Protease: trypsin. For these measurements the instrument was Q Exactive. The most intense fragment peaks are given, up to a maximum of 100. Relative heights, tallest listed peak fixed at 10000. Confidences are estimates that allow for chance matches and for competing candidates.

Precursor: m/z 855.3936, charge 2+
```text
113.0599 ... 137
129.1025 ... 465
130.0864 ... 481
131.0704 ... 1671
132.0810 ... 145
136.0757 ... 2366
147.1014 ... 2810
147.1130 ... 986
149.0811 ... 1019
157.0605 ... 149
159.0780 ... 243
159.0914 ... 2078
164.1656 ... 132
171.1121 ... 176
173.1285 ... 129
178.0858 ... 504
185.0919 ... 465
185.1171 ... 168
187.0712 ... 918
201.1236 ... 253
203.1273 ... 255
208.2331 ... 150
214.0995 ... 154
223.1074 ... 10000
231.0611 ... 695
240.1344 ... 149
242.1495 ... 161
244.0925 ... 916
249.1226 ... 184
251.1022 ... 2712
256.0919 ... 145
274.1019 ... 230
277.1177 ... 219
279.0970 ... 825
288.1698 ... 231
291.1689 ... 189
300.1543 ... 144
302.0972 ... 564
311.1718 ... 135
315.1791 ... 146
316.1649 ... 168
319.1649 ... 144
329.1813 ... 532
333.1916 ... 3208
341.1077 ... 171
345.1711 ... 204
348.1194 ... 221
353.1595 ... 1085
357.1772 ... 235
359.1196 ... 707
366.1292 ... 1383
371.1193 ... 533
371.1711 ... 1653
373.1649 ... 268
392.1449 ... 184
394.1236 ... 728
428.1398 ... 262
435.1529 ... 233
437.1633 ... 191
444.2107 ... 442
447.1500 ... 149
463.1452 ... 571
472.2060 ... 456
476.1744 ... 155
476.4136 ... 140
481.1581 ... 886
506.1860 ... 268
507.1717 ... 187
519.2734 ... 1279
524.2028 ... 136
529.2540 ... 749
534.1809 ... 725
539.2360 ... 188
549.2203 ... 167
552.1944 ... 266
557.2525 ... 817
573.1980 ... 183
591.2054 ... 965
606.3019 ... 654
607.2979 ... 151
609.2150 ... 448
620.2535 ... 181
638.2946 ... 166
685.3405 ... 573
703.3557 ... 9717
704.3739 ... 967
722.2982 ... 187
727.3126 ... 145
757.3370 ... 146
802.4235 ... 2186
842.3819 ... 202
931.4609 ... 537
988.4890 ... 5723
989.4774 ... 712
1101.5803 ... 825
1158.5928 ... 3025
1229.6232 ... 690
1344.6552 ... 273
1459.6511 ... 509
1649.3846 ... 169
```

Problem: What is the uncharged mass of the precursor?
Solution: 1708.773 Da, calculated as (m/z − 1.00728) × 2.

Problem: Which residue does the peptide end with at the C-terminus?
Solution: Residue: lysine (K).

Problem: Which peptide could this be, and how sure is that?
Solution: SYDDAGLGEVPSWWK
Confidence in the match: 0.99

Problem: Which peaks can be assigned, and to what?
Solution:
147.1130: y1
333.1916: y2
519.2734: y3
606.3019: y4
703.3557: y5
802.4235: y6
931.4609: y7
988.4890: y8
1101.5803: y9
1158.5928: y10
1229.6232: y11
1344.6552: y12
251.1022: b2
366.1292: b3
481.1581: b4
552.1944: b5
609.2150: b6
722.2982: b7
129.1025: y1-H2O
130.0864: y1-NH3
315.1791: y2-H2O
316.1649: y2-NH3
685.3405: y5-H2O
348.1194: b3-H2O
463.1452: b4-H2O
534.1809: b5-H2O
591.2054: b6-H2O
223.1074: a2
159.0780: int(DA-CO)
171.1121: int(GL)
185.0919: int(PS)
187.0712: int(DA)
231.0611: int(DD)
242.1495: int(AGL)
244.0925: int(DAG)
279.0970: int(YD)
300.1543: int(LGE)
302.0972: int(DDA)
345.1711: int(WW-CO)
353.1595: int(PSW-H2O)
357.1772: int(DAGL)
359.1196: int(DDAG)
371.1711: int(PSW)
373.1649: int(WW)
394.1236: int(YDD)
557.2525: int(PSWW)
136.0757: immonium Y
159.0914: immonium W